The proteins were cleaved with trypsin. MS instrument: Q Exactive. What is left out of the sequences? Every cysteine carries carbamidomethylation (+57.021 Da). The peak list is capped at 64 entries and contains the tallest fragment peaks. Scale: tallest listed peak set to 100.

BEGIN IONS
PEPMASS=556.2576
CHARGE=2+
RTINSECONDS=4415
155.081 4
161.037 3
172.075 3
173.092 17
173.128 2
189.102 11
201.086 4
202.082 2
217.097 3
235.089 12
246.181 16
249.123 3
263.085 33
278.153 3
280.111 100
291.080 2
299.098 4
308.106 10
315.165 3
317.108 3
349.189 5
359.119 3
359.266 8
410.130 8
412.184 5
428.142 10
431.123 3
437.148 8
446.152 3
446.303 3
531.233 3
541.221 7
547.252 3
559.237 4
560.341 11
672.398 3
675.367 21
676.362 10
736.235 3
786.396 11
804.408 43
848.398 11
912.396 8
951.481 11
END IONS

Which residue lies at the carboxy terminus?
It is lysine (K).

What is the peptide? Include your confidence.
- CFEDNSLVK	very strong

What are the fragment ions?
NS internal at 202.082, y2 at 246.181, a2 at 280.111, DNS-H2O internal at 299.098, b2 at 308.106, NSL internal at 315.165, DNS internal at 317.108, EDN internal at 359.119, y3 at 359.266, b3 at 437.148, EDNS internal at 446.152, y4 at 446.303, parent-H2O^2 at 547.252, y5 at 560.341, y6 at 675.367, b6-NH3 at 736.235, y7-H2O at 786.396, y7 at 804.408, y8 at 951.481

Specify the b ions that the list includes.
b2 and b3.

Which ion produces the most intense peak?
m/z 280.111, ion a2, the first 2 residues (CF), charge 1+, minus CO.

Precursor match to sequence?
m/z (calc) = 556.2581; error = -0.8 ppm.